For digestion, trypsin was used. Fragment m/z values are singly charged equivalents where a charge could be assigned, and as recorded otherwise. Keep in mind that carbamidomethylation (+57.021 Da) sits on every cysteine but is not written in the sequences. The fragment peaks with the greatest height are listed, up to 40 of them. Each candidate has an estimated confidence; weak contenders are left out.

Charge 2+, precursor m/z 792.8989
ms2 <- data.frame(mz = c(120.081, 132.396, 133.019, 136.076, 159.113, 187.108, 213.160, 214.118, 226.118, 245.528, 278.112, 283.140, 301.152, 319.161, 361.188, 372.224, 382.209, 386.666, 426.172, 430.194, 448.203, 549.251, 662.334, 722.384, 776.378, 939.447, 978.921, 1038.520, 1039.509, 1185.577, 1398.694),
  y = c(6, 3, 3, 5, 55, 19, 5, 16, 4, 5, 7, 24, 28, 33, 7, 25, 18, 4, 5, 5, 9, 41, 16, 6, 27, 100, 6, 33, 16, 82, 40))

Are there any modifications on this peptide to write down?
Yes, this peptide carries deamidation on N13.

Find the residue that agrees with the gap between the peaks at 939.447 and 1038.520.
The interval measures 99.073 and matches valine (V), residue mass 99.068.

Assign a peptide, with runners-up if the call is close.
SVGGVFVYNITEN(+0.98)GK 95%

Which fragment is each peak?
120.08: imm. F, 136.08: imm. Y, 159.11: a(2), 187.11: b(2), 214.12: internal VGG, 226.12: b(3)-H2O, 278.11: internal YN, 283.14: b(4)-H2O, 301.15: b(4), 319.16: y(3), 361.19: internal GGVF, 382.21: b(5)-H2O, 430.19: y(4)-H2O, 448.20: y(4), 549.25: y(5), 662.33: y(6), 776.38: y(7), 939.45: y(8), 1038.52: y(9), 1185.58: y(10), 1398.69: y(13)